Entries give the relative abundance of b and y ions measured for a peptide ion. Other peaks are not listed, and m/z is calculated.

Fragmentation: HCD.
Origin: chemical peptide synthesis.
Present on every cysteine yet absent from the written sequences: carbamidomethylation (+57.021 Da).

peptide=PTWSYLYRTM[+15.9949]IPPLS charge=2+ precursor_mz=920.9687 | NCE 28
199.108	4	b(2)
316.187	9	y(3)
385.187	4	b(3)
413.239	100	y(4)
472.219	4	b(4)
534.269	1	b(8)^2+
584.793	2	b(9)^2+
635.282	3	b(5)
658.311	10	b(10)^2+
714.853	11	b(11)^2+
748.366	3	b(6)
763.379	12	b(12)^2+
811.905	4	b(13)^2+
868.447	4	b(14)^2+
930.508	5	y(8)
1067.531	4	b(8)
1093.571	10	y(9)
1206.655	6	y(10)
1315.614	5	b(10)
1369.718	5	y(11)
1428.698	40	b(11)
1456.750	4	y(12)
1642.830	2	y(13)

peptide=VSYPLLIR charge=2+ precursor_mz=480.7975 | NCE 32
175.119	7	y(1)
187.108	9	b(2)
288.203	3	y(2)
306.216	37	y(5)^2+
387.747	6	y(6)^2+
401.287	11	y(3)
514.371	16	y(4)
611.424	100	y(5)
774.487	24	y(6)
861.519	29	y(7)

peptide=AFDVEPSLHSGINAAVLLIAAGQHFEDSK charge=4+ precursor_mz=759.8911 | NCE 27
147.113	3	y(1)
219.113	62	b(2)
234.145	27	y(2)
334.140	75	b(3)
349.172	6	y(3)
433.208	14	b(4)
474.215	3	y(8)^2+
478.214	5	y(4)
509.733	5	y(9)^2+
545.252	8	y(10)^2+
562.251	12	b(5)
601.794	9	y(11)^2+
625.283	6	y(5)
658.336	9	y(12)^2+
714.878	8	y(13)^2+
719.852	3	b(14)^2+
726.715	5	y(21)^3+
755.370	5	b(15)^2+
762.342	6	y(6)
764.412	6	y(14)^2+
793.420	2	y(23)^3+
799.930	6	y(15)^2+
804.904	3	b(16)^2+
825.771	100	y(24)^3+
835.449	2	y(16)^2+
861.446	2	b(17)^2+
868.785	23	y(25)^3+
890.400	5	y(7)
892.471	5	y(17)^2+
901.808	30	y(26)^3+
935.140	8	b(27)^3+
940.151	100	y(27)^3+
947.422	23	y(8)
977.523	5	y(19)^2+
989.173	2	y(28)^3+
1018.459	19	y(9)
1021.039	6	y(20)^2+
1089.496	25	y(10)
1202.580	14	y(11)
1238.153	3	y(24)^2+
1315.664	5	y(12)
1428.748	2	y(13)

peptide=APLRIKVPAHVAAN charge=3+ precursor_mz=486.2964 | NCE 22
133.061	99	y(1)
169.097	4	b(2)
204.098	34	y(2)
275.135	10	y(3)
340.180	45	y(7)^2+
340.234	17	b(6)^2+
374.203	4	y(4)
389.714	11	y(8)^2+
389.769	100	b(7)^2+
438.295	4	b(8)^2+
473.813	1	b(9)^2+
511.262	1	y(5)
542.343	20	b(10)^2+
551.366	3	b(5)
591.877	17	b(11)^2+
627.396	32	b(12)^2+
644.896	4	y(12)^2+
662.914	55	b(13)^2+
679.352	42	y(7)
679.461	13	b(6)
693.422	3	y(13)^2+
778.530	11	b(7)

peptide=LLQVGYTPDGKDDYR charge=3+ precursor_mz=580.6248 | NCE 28
175.119	3	y(1)
227.175	35	b(2)
338.182	72	y(2)
355.234	39	b(3)
377.180	13	y(6)^2+
434.693	3	y(7)^2+
453.209	6	y(3)
454.302	6	b(4)
483.220	50	y(8)^2+
533.744	40	y(9)^2+
568.236	6	y(4)
615.275	10	y(10)^2+
643.786	100	y(11)^2+
693.320	90	y(12)^2+
696.331	2	y(5)
753.353	13	y(6)
757.350	59	y(13)^2+
813.892	14	y(14)^2+
868.380	4	y(7)
965.432	50	y(8)
1066.480	9	y(9)
1229.543	2	y(10)
1286.565	9	y(11)

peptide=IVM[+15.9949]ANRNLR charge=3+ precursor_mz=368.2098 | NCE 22
175.119	1	y(1)
213.160	8	b(2)
372.217	9	y(6)^2+
445.735	100	y(7)^2+
495.269	84	y(8)^2+

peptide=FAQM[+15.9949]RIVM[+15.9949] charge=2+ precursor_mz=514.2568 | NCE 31
166.053	100	y(1)
219.113	49	b(2)
265.122	48	y(2)
325.658	8	b(5)^2+
347.171	10	b(3)
382.200	12	b(6)^2+
405.204	27	y(6)^2+
431.734	4	b(7)^2+
440.723	19	y(7)^2+
534.307	20	y(4)
650.308	14	b(5)
681.342	40	y(5)
763.392	26	b(6)
809.401	56	y(6)
862.460	33	b(7)
880.438	33	y(7)

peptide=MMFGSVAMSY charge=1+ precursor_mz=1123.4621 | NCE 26
182.081	1	y(1)
263.088	15	b(2)
269.113	12	y(2)
400.154	11	y(3)
410.157	12	b(3)
467.178	18	b(4)
471.191	8	y(4)
554.210	23	b(5)
570.259	12	y(5)
653.279	42	b(6)
657.291	4	y(6)
714.313	8	y(7)
724.316	100	b(7)
855.356	30	b(8)
861.381	23	y(8)
942.388	18	b(9)
992.422	2	y(9)

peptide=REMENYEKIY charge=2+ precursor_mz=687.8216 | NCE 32
182.081	3	y(1)
286.151	1	b(2)
295.165	6	y(2)
417.191	3	b(3)
423.260	4	y(3)
540.743	2	b(8)^2+
546.234	9	b(4)
597.285	34	b(9)^2+
660.277	25	b(5)
823.340	27	b(6)
952.383	100	b(7)
1080.478	35	b(8)

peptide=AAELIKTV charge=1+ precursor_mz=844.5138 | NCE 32
143.081	22	b(2)
219.134	3	y(2)
272.124	91	b(3)
347.229	35	y(3)
385.208	100	b(4)
460.313	7	y(4)
498.292	20	b(5)
573.397	2	y(5)
626.387	2	b(6)
702.440	2	y(6)
727.435	20	b(7)

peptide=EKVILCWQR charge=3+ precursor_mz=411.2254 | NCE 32
175.119	52	y(1)
245.132	1	y(3)^2+
258.145	13	b(2)
303.178	43	y(2)
325.147	6	y(4)^2+
357.213	14	b(3)
438.231	2	y(6)^2+
470.297	18	b(4)
489.257	100	y(3)
529.279	2	b(8)^2+
583.381	6	b(5)
649.287	73	y(4)
762.372	10	y(5)
875.456	2	y(6)